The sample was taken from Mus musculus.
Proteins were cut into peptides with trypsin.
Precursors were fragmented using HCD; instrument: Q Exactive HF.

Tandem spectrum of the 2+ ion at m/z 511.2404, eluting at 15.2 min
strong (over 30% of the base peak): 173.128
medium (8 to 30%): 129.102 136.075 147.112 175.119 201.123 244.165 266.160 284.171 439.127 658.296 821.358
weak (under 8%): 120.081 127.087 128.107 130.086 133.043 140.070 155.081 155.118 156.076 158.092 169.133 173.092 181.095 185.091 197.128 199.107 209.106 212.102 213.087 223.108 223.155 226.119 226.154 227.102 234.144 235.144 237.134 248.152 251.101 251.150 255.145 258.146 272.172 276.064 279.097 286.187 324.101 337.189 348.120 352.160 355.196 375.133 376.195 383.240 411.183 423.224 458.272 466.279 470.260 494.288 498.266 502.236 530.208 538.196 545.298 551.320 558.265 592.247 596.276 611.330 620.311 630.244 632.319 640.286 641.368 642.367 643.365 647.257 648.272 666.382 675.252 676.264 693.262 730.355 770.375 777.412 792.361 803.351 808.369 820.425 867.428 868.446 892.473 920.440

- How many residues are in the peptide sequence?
  A total of 8 residues.

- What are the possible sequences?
  TVYC[+57.0215]N[+0.9840]VHK
Estimated probability: 99%

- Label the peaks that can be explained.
  y1: 147.112
y2: 284.171
y3: 383.240
y4: 498.266
y5: 658.296
y6: 821.358
y6^2: 411.183
b2: 201.123
y1-18: 129.102
y1-17: 130.086
y2-18: 266.160
a2: 173.128
parent-18^2: 502.236
int VH: 237.134
int C[+57.0215]N[+0.9840]: 276.064
int YC[+57.0215]: 324.101
int N[+0.9840]VH: 352.160
int C[+57.0215]N[+0.9840]V: 375.133
int YC[+57.0215]N[+0.9840]: 439.127
int VYC[+57.0215]N[+0.9840]: 538.196
immonium C(cam): 133.043
immonium Y: 136.075

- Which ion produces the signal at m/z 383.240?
  At m/z 383.240: y3, corresponding to the last 3 residues (VHK), charge 1+.